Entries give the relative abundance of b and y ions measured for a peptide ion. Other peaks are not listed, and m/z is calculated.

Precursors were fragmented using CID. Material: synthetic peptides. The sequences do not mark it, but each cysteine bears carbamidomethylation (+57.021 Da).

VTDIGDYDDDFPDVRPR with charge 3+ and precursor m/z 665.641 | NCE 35
201.12	3	b2
264.17	3	y4++
316.15	7	b3
370.21	1	y6++
429.23	5	b4
443.75	11	y7++
486.26	2	b5
501.26	2	y8++
527.34	5	y4
558.78	3	y9++
601.28	3	b6
616.29	7	y10++
642.37	1	y5
697.82	11	y11++
755.33	14	y12++
764.35	1	b7
840.39	23	y14++
879.37	1	b8
886.49	2	y7
897.90	100	y15++
948.42	18	y16++
1109.43	2	b10

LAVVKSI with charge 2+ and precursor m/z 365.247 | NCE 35
185.13	48	b2
273.19	6	y5++
284.20	11	b3
308.71	1	y6++
347.23	19	y3
383.27	5	b4
446.30	25	y4
545.37	100	y5
598.39	2	b6
616.40	8	y6

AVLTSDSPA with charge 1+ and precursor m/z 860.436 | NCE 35
284.20	2	b3
385.24	7	b4
472.28	5	b5
476.20	3	y5
577.25	22	y6
587.30	13	b6
674.34	100	b7
690.33	13	y7
771.39	6	b8

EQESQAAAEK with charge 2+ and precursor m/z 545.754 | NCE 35
258.11	21	b2
276.16	23	y2
347.19	71	y3
387.15	10	b3
417.20	15	y8++
418.23	80	y4
474.18	5	b4
481.23	3	y9++
489.27	100	y5
602.24	2	b5
617.33	30	y6
673.28	7	b6
704.36	66	y7
744.32	5	b7
815.35	5	b8
833.40	46	y8
944.40	3	b9
961.46	2	y9

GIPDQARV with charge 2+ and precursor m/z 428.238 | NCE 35
171.11	2	b2
274.19	2	y2
343.19	100	y6++
345.22	5	y3
369.70	4	b7++
383.19	5	b4
399.73	2	y7++
473.28	8	y4
588.31	3	y5
685.36	6	y6

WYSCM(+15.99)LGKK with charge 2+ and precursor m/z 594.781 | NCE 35
332.23	3	y3
350.15	13	b2
376.69	3	y6++
420.21	11	y7++
437.18	6	b3
445.31	2	y4
501.74	19	y8++
521.73	6	b8++
744.25	2	b5
752.38	13	y6
839.41	100	y7
857.33	6	b6
914.35	5	b7
1002.47	11	y8
1042.45	16	b8

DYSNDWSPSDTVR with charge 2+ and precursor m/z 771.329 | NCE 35
279.10	2	b2
366.13	3	b3
375.24	4	y3
480.17	5	b4
490.26	4	y4
531.75	1	y9++
577.29	9	y5
588.77	3	y10++
595.20	16	b5
632.28	18	y11++
674.35	100	y6
713.82	5	y12++
761.38	83	y7
781.28	16	b6
868.31	37	b7
947.46	32	y8
1052.40	2	b9
1062.49	12	y9
1167.42	4	b10
1176.53	11	y10
1263.56	8	y11
1268.47	2	b11
1367.54	6	b12

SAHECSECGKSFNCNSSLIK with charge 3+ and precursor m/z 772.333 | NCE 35
260.20	7	y2
296.14	11	b3
373.28	5	y3
401.15	5	b7++
425.18	14	b4
460.31	7	y4
509.67	5	b9++
547.34	9	y5
573.72	5	b10++
585.21	16	b5
617.23	14	b11++
649.33	7	y11++
661.39	9	y6
672.24	9	b6
677.84	9	y12++
690.77	20	b12++
747.79	9	b13++
757.86	34	y13++
801.28	16	b7
821.42	16	y7
822.38	11	y14++
827.81	5	b14++
865.90	34	y15++
884.83	7	b15++
928.34	7	b16++
935.46	23	y8
945.91	68	y16++
961.31	9	b8
971.86	5	b17++
1010.43	100	y17++
1018.34	11	b9
1028.40	25	b18++
1078.96	5	y18++
1082.53	14	y9
1084.94	11	b19++
1146.43	7	b10
1169.56	23	y10

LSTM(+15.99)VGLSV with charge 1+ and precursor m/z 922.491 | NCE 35
318.20	2	y3
449.21	7	b4
474.29	11	y5
548.27	27	b5
605.30	24	b6
621.33	10	y6
718.38	100	b7
722.38	22	y7
805.41	66	b8
809.41	2	y8

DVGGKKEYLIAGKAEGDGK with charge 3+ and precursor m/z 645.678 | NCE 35
204.13	11	y2
215.10	2	b2
329.15	1	b4
376.18	4	y4
381.19	2	y8++
416.71	6	y9++
457.24	2	b5
473.25	5	y10++
495.77	2	b9++
505.23	3	y5
529.80	2	y11++
576.26	14	y6
585.34	1	b6
587.83	2	b11++
611.33	4	y12++
616.34	2	b12++
675.85	3	y13++
680.39	8	b13++
704.36	5	y7
714.38	2	b7
715.90	4	b14++
739.90	9	y14++
761.38	22	y8
780.43	11	b15++
803.94	2	y15++
808.94	13	b16++
832.42	27	y9
860.97	25	y17++
866.45	100	b17++
877.44	2	b8
894.96	6	b18++
945.50	7	y10
990.53	4	b9
1103.61	6	b10
1174.65	3	b11

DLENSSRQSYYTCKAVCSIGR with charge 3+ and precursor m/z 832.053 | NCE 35
345.22	2	y3
358.16	2	b3
432.26	7	y4
445.75	7	y8++
472.20	2	b4
509.23	3	b9++
525.76	8	y9++
559.24	4	b5
576.29	11	y10++
590.77	3	b10++
592.29	39	y5
646.27	1	b6
657.82	11	y11++
672.30	4	b11++
691.36	53	y6
722.82	6	b12++
739.35	6	y12++
762.39	100	y7
782.87	5	y13++
802.37	13	b7
846.90	2	y14++
866.88	2	b14++
890.49	29	y8
902.40	28	b15++
924.95	4	y15++
930.43	7	b8
951.94	15	b16++
968.46	8	y16++
1011.98	11	y17++
1017.46	13	b9
1031.95	2	b17++
1050.52	22	y9
1069.00	20	y18++
1075.47	2	b18++
1132.01	1	b19++
1133.52	18	y19++
1151.57	22	y10
1160.52	3	b20++
1180.52	27	b10
1314.63	5	y11
1343.59	20	b11
1444.63	11	b12
1604.66	7	b13

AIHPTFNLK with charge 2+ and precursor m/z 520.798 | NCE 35
322.19	50	b3
360.21	7	y6++
428.74	100	y7++
485.28	1	y8++
622.36	5	y5
719.41	92	y6
781.40	2	b7
856.47	8	y7
894.48	5	b8